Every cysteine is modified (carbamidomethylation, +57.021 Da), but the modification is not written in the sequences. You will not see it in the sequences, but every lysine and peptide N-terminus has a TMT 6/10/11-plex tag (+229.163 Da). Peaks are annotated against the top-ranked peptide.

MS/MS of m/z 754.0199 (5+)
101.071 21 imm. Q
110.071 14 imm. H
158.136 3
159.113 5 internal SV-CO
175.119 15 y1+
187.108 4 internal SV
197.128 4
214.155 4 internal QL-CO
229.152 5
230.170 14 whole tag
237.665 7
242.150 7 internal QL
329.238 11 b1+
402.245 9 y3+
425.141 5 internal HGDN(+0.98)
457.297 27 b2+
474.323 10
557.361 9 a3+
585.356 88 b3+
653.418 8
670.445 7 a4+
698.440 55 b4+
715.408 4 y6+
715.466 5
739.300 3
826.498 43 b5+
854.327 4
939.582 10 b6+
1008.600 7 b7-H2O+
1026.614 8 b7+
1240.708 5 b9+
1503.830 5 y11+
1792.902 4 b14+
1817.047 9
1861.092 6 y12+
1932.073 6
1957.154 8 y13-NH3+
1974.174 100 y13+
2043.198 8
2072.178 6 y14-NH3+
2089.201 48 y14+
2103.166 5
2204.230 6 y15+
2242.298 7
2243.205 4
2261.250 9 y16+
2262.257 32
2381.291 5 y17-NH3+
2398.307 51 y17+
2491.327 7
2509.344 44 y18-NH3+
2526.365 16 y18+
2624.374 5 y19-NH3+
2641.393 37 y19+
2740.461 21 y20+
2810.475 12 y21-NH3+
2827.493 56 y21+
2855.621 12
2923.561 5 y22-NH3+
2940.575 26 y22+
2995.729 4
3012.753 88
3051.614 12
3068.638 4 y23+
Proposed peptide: VQQLQISVDQHGDN(+0.98)LKNTKSEIAELNR
Estimated confidence: very strong, 99%
Error: +0.0 ppm
Intensity explained: 78%
From protein: Keratin, type II cytoskeletal 4 (KRT4, P19013)
Location: 334-360
Neutral mass: 3765.063 Da

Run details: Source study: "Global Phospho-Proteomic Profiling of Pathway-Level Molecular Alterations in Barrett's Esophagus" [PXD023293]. Sample origin: Homo sapiens. The sample: material: esophageal biopsy; multiplexed: Barrett's esophagus, paired adjacent normal and non-Barrett's control biopsies. The peptides result from digestion with trypsin. The mass spectrometer was Q Exactive HF-X. Where isotope peaks gave a fragment's charge, it was converted to its singly charged m/z.